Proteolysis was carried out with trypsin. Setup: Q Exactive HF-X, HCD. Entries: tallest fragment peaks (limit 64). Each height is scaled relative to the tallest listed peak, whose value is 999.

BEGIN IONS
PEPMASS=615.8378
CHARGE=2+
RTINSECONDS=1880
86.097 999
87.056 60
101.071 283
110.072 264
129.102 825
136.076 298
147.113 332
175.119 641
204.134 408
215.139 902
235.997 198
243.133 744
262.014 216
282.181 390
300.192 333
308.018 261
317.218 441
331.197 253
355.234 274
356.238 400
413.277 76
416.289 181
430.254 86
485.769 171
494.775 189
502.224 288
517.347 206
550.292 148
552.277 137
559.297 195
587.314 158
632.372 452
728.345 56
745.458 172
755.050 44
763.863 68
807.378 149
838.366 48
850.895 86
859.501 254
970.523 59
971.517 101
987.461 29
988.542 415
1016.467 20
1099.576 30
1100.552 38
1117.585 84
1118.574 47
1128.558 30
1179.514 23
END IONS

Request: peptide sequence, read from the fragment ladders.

Neutral precursor mass: 1229.661 Da, from m/z 615.8378 at charge 2+.

Series: y; read from: C-terminus; start: water plus a proton (19.018):
y1 175.119: +156.101 = R
y 517.347: +342.228 = an unread stretch
y 632.372: +115.025 = D
y 745.458: +113.086 = L/I
y 859.501: +114.043 = N
y 988.542: +129.041 = E
y 1117.585: +129.043 = E
Delta mass, final y ion to intact peptide (MH+): 113.08 = L/I

That gives LEENLD[342.228]R; these steps do not settle the rest. Leu and Ile weigh the same, so both are written L.

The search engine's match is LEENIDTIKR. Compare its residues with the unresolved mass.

342.228: TIK, 342.227 by calculation
Calculated mass 1229.662 Da; observed 1229.661 Da.

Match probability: 99%
Fragment ions: y1+ 175.119, y4+ 517.347, y5+ 632.372, y6+ 745.458, y7+ 859.501, y7++ 430.254, y8+ 988.542, y8++ 494.775, y9+ 1117.585, y9++ 559.297, b2+ 243.133, y8-H2O+ 970.523, y8-NH3+ 971.517, y8-H2O++ 485.769, y9-H2O+ 1099.576, y9-NH3+ 1100.552, y9-H2O++ 550.292, a2+ 215.139, imm L/I 86.097, imm N 87.056